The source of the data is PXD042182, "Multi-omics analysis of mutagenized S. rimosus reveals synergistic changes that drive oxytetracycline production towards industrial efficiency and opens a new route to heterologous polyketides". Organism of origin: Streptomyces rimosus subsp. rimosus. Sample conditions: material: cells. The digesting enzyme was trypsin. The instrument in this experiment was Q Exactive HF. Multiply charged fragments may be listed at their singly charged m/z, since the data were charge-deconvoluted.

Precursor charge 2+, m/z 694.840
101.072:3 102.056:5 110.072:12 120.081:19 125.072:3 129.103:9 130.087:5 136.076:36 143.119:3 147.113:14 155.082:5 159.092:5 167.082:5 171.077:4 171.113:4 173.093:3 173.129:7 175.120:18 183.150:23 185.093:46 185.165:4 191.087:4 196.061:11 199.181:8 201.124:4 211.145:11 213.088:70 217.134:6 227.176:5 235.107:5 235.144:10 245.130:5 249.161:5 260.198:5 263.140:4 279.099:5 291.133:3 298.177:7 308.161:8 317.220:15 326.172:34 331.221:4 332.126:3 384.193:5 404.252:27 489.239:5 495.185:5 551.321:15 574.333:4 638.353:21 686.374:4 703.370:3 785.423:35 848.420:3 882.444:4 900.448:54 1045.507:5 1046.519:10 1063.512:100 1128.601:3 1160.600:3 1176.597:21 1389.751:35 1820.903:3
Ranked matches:
1. DPIYDFSFSGLK [0.99]
Modifications: none
Theoretical neutral mass: 1387.6660 Da
Share of listed intensity explained: 73%
Cleavages seen: 10 of 11
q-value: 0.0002
Protein: tRNA N6-adenosine threonylcarbamoyltransferase (tsaD2, A0ABY3Z3U0)
Neutral mass: 1387.665 Da
Peak labels: 120.081 (immonium F); 129.103 (y1-H2O); 130.087 (y1-NH3); 136.076 (immonium Y); 143.119 (GL-CO internal); 147.113 (y1); 171.113 (GL internal); 183.150 (PI-CO internal); 185.093 (a2); 211.145 (PI internal); 213.088 (b2); 235.107 (FS internal); 260.198 (y2); 279.099 (YD internal); 298.177 (a3); 308.161 (b3-H2O); 317.220 (y3); 326.172 (b3); 404.252 (y4); 489.239 (b4); 551.321 (y5); 638.353 (y6); 785.423 (y7); 882.444 (y8-H2O); 900.448 (y8); 1045.507 (y9-H2O); 1063.512 (y9); 1176.597 (y10)